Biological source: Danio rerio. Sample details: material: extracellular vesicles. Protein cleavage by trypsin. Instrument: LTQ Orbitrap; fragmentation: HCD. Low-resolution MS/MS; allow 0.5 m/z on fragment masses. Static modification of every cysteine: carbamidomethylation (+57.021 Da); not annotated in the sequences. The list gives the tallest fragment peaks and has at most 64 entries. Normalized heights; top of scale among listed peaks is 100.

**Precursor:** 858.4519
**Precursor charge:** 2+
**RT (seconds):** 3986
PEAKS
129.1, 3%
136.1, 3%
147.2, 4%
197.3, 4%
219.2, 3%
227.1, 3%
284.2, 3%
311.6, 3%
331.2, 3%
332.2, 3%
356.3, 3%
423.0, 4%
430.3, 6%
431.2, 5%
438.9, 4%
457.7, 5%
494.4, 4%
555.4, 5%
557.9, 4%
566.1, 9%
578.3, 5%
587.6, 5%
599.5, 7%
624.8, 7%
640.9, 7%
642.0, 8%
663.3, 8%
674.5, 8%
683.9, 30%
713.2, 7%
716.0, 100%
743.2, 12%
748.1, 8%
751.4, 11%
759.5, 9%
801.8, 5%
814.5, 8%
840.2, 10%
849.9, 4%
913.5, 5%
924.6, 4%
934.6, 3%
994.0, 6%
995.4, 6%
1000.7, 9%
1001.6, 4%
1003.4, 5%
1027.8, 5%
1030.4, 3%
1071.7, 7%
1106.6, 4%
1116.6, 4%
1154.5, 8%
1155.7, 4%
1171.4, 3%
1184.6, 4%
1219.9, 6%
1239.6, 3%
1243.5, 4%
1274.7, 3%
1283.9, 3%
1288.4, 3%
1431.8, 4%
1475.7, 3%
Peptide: ITAPDM(ox)ASVAGAANVAIK (medium); else ITAPDMSSVAGAANVAIK (very low)
Measured neutral mass: 1714.889 Da
Interpreted peaks for the leading candidate:
147.2 → y1
331.2 → y3
430.3 → y4
743.2 → y8
814.5 → y9
913.5 → y10
1000.7 → y11
1071.7 → y12
716.0 → y15^2+
751.4 → y16^2+
1030.4 → b11
129.1 → y1-H2O
197.3 → b2-H2O
1154.5 → b13-H2O
1001.6 → y11 isotope
1155.7 → b13-H2O isotope